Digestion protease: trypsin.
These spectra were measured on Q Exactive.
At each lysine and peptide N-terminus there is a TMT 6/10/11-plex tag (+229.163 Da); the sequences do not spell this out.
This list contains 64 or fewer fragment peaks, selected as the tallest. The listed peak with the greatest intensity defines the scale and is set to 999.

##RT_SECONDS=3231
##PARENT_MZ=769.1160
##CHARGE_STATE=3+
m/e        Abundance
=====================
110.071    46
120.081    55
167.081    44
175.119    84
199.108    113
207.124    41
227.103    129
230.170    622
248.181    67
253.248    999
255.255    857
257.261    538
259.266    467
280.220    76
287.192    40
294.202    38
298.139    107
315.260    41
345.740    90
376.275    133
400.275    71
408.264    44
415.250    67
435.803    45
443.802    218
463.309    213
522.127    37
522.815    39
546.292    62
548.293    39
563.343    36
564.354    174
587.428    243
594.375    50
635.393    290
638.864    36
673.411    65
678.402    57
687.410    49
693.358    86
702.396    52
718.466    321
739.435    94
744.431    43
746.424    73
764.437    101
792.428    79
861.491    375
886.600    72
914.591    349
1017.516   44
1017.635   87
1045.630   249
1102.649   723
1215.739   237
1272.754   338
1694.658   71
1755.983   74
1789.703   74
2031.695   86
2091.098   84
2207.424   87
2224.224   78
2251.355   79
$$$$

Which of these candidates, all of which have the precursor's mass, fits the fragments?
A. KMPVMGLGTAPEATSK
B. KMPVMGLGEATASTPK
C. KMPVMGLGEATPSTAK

A fits best. For the b and y ions, the match counts are 15 for A, 9 for B and 10 for C.

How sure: high, 99%
Peaks accounted for:
ion	m/z
b6	1102.649
intact tag	230.170
y6	861.491
b4	914.591
b8	1272.754
b2	718.466
y4	635.393
b5	1045.630
b1	587.428
b7	1215.739
y2	463.309
y3	564.354
y1	376.275
APE internal	298.139
y5	764.437
a5	1017.635
y5-H2O	746.424
a4	886.600
b9-H2O^2+	678.402
b9^2+	687.410
b3^2+	408.264